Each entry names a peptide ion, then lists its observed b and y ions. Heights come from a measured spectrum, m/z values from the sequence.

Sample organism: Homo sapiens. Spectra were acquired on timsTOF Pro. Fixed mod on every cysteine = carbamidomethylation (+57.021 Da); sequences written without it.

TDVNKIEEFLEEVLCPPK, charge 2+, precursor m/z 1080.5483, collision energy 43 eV
341.218	999	y3
430.193	374	b4
501.249	473	y4
558.288	717	b5
614.333	686	y5
671.372	320	b6
800.415	420	b7
842.444	579	y7
1084.571	770	y9
1189.610	320	b10

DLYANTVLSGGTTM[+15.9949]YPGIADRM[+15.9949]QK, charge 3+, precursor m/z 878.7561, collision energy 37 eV
392.182	494	b3
577.262	281	b5
578.308	766	y4
678.309	446	b6
772.366	659	y13^2+
872.903	999	y16^2+
890.462	494	b8
929.445	698	y17^2+
977.494	921	b9
978.979	834	y18^2+
1086.525	242	y20^2+
1122.043	204	y21^2+

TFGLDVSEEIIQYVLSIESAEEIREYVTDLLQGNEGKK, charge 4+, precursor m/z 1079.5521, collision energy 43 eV
249.123	760	b2
419.229	281	b4
534.256	408	b5
575.315	676	y5
632.336	872	y6
633.324	753	b6
720.356	302	b7
760.395	443	y7
849.399	999	b8
873.479	563	y8
986.563	345	y9
1410.735	682	y25^2+

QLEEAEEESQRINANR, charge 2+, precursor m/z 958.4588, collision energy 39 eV
289.162	874	y2
571.272	549	b5
829.357	691	b7
958.400	891	b8
958.518	999	y8
1173.491	708	b10

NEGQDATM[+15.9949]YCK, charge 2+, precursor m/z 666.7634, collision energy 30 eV
244.093	707	b2
301.114	999	b3
617.242	350	y4
716.285	245	b7
718.290	350	y5
789.327	538	y6
904.354	350	y7
1032.412	222	y8
1089.434	678	y9

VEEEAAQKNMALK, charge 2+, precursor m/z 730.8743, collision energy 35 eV
229.118	999	b2
331.234	560	y3
558.241	366	b5
576.317	322	y5
629.278	172	b6
704.412	455	y6
903.508	633	y8
974.545	278	y9
999.474	450	b9
1103.588	560	y10
1232.630	300	y11

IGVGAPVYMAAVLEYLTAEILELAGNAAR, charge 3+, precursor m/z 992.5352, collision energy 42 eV
246.156	131	y2
270.181	63	b3
317.193	183	y3
327.203	131	b4
398.240	377	b5
431.236	332	y4
488.258	993	y5
495.293	49	b6
514.298	67	y10^2+
559.295	999	y6
594.361	334	b7
614.338	52	y12^2+
664.862	56	y13^2+
672.379	358	y7
721.404	91	y14^2+
757.424	184	b8
801.421	308	y8
802.936	136	y15^2+
867.457	82	y16^2+
888.465	161	b9
914.505	553	y9
923.999	107	y17^2+
959.502	68	b10
973.533	73	y18^2+
1009.052	92	y19^2+
1027.589	198	y10
1030.539	108	b11
1129.607	221	b12
1156.632	184	y11
1191.622	44	y22^2+
1227.669	111	y12
1242.692	129	b13
1328.717	62	y13
1371.734	7	b14
1441.801	67	y14
1534.797	64	b15
1647.881	16	b16